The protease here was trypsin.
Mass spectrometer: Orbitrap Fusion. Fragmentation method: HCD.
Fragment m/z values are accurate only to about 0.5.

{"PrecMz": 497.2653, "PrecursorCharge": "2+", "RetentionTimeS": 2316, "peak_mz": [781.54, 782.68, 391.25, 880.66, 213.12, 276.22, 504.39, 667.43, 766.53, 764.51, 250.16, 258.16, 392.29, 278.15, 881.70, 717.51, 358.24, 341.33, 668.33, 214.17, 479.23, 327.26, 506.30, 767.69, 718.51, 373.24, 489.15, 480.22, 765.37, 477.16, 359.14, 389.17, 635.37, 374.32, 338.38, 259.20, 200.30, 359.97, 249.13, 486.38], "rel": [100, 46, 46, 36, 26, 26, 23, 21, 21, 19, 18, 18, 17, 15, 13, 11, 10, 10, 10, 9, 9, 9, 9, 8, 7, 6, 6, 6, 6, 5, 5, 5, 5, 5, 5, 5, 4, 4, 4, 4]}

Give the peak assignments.
213.12 -> b2 | 258.16 -> y2-H2O | 276.22 -> y2 | 327.26 -> b3 | 373.24 -> y3-H2O | 391.25 -> y3 | 392.29 -> y3 isotope | 486.38 -> y4-H2O | 504.39 -> y4 | 667.43 -> y5 | 668.33 -> y5 isotope | 718.51 -> b6 | 764.51 -> y6-NH3 | 765.37 -> y6-NH3 isotope | 781.54 -> y6 | 782.68 -> y6 isotope | 880.66 -> y7 | 881.70 -> y7 isotope

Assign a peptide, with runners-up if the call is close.
LVNYLDEK, 99%

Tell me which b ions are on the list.
b2, b3 and b6.